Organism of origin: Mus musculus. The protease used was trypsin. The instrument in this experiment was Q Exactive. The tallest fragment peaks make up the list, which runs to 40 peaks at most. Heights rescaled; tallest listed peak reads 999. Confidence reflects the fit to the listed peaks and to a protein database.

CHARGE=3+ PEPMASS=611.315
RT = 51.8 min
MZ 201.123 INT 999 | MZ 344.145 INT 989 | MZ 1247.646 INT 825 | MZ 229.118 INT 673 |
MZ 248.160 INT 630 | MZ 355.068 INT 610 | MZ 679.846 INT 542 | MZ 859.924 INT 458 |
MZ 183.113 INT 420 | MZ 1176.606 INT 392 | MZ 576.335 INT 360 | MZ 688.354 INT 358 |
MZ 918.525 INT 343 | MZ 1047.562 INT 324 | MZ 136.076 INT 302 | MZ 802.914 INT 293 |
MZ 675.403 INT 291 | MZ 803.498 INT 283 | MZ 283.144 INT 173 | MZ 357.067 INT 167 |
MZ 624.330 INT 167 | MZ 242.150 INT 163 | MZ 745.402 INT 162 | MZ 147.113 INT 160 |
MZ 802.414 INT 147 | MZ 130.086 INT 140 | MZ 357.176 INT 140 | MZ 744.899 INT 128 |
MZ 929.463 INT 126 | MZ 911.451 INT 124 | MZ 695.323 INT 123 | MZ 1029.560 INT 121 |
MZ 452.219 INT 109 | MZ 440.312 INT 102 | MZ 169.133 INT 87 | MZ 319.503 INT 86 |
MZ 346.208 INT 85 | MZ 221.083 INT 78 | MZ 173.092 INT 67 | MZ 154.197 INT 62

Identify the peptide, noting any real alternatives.
1. LDDLQAEEDKVNTLTK (confidence 99%)

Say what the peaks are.
130.086 is y1-NH3, 147.113 is y1, 201.123 is a2, 229.118 is b2, 242.150 is internal LQ, 248.160 is y2, 344.145 is b3, 357.176 is internal DLQ, 576.335 is y5, 624.330 is y11++, 675.403 is y6, 679.846 is y12-NH3++, 688.354 is y12++, 744.899 is y13++, 745.402 is y13++ 13C, 802.414 is y14++, 803.498 is y7, 859.924 is y15++, 918.525 is y8, 1029.560 is y9-H2O, 1047.562 is y9, 1176.606 is y10, 1247.646 is y11

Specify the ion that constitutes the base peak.
The signal at m/z 201.123 is annotated a2: the first 2 residues (LD), charge 1+, minus CO.

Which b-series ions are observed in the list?
b2 and b3.

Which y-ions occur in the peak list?
y1, y2, y5, y6, y7, y8, y9, y10, y11, y12, y13, y14 and y15.

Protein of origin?
Myosin-2 (Myh2, G3UW82), residues 1014 to 1029 (other genes whose proteins hold it: 5).